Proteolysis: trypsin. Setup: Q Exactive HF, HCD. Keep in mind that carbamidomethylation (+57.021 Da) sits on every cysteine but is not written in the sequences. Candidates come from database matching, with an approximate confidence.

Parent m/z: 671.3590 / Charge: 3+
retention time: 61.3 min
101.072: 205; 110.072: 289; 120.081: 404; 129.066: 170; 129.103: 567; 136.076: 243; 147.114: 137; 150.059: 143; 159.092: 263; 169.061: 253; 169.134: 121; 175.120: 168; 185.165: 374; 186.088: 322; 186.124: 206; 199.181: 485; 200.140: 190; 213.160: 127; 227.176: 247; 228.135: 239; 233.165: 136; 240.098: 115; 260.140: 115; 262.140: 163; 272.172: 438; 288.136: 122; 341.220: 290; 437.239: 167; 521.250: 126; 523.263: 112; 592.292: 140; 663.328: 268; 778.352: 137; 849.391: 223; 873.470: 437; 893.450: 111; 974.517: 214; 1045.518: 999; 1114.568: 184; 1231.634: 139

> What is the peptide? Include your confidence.
LLNLEQAGKPVADAASMQR
Chance of being right: 0.99
Competing matches: none found

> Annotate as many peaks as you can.
y10 at 1045.52, a2 at 199.18, b3 at 341.22, y6 at 663.33, b2 at 227.18, y8 at 849.39, imm Q at 101.07, y1 at 175.12, y5 at 592.29, y7 at 778.35, y4 at 521.25, y5-NH3 2+ at 288.14, y10 2+ at 523.26, y17 2+ at 893.45